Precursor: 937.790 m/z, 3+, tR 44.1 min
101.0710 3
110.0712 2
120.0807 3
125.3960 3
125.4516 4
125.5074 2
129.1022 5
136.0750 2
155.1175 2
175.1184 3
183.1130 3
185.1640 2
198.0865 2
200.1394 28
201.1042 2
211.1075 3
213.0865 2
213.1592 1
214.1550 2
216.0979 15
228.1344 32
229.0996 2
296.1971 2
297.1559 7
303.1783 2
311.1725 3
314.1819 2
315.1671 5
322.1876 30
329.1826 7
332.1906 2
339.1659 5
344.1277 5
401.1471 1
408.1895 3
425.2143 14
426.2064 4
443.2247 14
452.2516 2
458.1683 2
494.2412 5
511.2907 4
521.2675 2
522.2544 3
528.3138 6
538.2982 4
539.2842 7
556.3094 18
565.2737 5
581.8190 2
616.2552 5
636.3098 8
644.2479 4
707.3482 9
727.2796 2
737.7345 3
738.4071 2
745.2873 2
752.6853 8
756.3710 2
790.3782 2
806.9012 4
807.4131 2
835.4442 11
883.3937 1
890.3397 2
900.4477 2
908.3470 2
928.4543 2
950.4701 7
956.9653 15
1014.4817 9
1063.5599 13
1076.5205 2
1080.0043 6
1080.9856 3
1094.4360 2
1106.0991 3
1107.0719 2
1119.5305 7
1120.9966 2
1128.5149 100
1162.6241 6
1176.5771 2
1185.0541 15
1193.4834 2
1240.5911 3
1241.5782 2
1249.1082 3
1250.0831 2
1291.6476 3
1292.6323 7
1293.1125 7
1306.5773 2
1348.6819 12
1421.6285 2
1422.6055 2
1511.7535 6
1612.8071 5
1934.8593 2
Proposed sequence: NLSQLPMDGGWTYGEVLDKAAAGDFR
Probability: 0.99
Molecular formula: C124H187N33O40S
Calculated monoisotopic mass: 2810.3334 Da
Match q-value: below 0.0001
Source protein: Sel1 domain protein repeat-containing protein (Amuc_2163, B2UPU2)
Residues: 40-65
Taxon: Akkermansia muciniphila
Peaks accounted for: y(1) 175.1184, y(2) 322.1876, y(4) 494.2412, y(5) 565.2737, y(6) 636.3098, y(7) 707.3482, y(8) 835.4442, y(9) 950.4701, y(10) 1063.5599, y(11) 1162.6241, y(11)^2+ 581.8190, y(12) 1291.6476, y(13) 1348.6819, y(14) 1511.7535, y(14)^2+ 756.3710, y(15) 1612.8071, y(15)^2+ 806.9012, y(17)^2+ 928.4543, y(18)^2+ 956.9653, y(19)^2+ 1014.4817, y(20)^2+ 1080.0043, y(21)^2+ 1128.5149, y(22)^2+ 1185.0541, y(23)^2+ 1249.1082, y(24)^2+ 1292.6323, b(2) 228.1344, b(3) 315.1671, b(4) 443.2247, b(5) 556.3094, y(21)-H2O^2+ 1119.5305, y(23)-NH3^2+ 1240.5911, b(2)-NH3 211.1075, b(3)-H2O 297.1559, b(4)-H2O 425.2143, b(4)-NH3 426.2064, b(5)-H2O 538.2982, b(5)-NH3 539.2842, a(2) 200.1394, a(5) 528.3138, VL-CO internal 185.1640, SQ-H2O internal 198.0865, PM-CO internal 201.1042, VL internal 213.1592, SQ internal 216.0979, PM internal 229.0996, LSQ-H2O internal 311.1725, LSQ internal 329.1826, PMD internal 344.1277, PMDG internal 401.1471, PMDGG internal 458.1683, PMDGGW internal 644.2479, Imm-Q 101.0710, Imm-F 120.0807, Imm-Y 136.0750

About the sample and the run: This one is from Akkermansia muciniphila ATCC BAA-835. The sample: strain: MucT (ATCC BAA-835); material: cells; medium: basal medium; treatment: vehicle control; time: 12 h. Digestion was done with trypsin. MS2 spectra: HCD, acquired on Orbitrap Exploris 480.